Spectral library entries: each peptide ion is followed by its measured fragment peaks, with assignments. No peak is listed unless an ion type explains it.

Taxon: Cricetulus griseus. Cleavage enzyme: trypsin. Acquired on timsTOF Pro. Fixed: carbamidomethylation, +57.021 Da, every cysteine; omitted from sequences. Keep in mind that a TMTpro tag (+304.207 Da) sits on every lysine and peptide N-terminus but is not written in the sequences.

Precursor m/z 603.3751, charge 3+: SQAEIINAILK
364.255 24 a1+
392.248 26 b1+
451.317 213 y1+
520.304 218 b2+
563.354 49 a3+
564.403 382 y2+
591.340 328 b3+
677.487 109 y3+
692.388 174 a4+
703.356 39 b4-NH3+
720.380 999 b4+
748.511 35 y4+
805.470 71 a5+
815.462 32 b5-H2O+
833.464 473 b5+
946.540 36 b6+
1060.603 21 b7+
Probability: 99%